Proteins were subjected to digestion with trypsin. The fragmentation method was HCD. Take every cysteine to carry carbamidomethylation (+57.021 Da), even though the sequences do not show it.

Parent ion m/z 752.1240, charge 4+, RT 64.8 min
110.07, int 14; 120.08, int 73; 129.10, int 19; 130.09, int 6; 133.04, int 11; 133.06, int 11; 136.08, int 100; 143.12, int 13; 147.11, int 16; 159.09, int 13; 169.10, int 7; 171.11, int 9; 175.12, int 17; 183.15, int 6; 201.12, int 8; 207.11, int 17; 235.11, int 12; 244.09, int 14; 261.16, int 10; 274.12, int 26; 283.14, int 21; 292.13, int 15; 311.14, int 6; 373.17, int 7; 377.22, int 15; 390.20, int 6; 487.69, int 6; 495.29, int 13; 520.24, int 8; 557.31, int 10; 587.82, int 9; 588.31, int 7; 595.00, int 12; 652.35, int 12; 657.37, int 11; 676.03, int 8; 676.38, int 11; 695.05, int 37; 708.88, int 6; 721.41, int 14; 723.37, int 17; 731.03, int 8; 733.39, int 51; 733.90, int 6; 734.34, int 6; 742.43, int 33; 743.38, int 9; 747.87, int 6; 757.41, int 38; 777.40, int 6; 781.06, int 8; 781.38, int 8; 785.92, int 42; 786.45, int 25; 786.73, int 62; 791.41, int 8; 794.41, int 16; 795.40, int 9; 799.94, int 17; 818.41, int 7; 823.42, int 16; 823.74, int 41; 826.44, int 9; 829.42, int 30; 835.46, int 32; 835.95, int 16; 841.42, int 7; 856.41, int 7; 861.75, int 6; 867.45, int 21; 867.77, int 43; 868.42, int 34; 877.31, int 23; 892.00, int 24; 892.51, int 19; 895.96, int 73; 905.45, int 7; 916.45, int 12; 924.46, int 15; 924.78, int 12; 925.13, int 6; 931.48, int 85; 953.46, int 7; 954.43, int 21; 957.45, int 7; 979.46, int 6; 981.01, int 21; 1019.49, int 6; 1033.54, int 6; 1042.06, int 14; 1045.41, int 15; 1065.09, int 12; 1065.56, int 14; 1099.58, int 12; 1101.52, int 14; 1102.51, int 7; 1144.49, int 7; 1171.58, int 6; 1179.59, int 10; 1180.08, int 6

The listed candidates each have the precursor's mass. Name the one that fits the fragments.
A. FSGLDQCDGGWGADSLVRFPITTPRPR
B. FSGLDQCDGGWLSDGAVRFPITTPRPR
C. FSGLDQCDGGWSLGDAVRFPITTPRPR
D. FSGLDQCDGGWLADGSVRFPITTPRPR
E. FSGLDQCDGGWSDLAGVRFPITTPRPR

Choose D, FSGLDQCDGGWLADGSVRFPITTPRPR.

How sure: 99%
Marked peaks: 120.08 (imm(F)), 133.04 (imm(C(cam))), 159.09 (imm(W)), 175.12 (y1), 207.11 (a2), 235.11 (b2), 244.09 (int(ADG)), 274.12 (b3-18), 292.13 (b3), 373.17 (int(SGLD)), 495.29 (y13^3), 520.24 (b5), 557.31 (y15^3), 595.00 (y16^3), 676.03 (y18^3), 695.05 (y19^3), 733.39 (y20^3), 742.43 (y13^2), 747.87 (prec-17^4), 786.73 (y21^3), 799.94 (y14^2), 826.44 (y15-18^2), 829.42 (y22^3), 835.46 (y15^2), 867.77 (y23^3), 892.00 (y16^2), 905.45 (y24^3), 924.46 (y25^3), 953.46 (y26^3), 1033.54 (y19-17^2), 1042.06 (y19^2), 1099.58 (y20^2), 1179.59 (y21^2)
Likely also present: SAYPGQITSNMFCAGYLEGGK (3+, m/z 751.01): 147.11 (y1), 261.16 (y3), 390.20 (y4), 723.37 (y7), 794.41 (y8), 818.41 (b8), 954.43 (y9)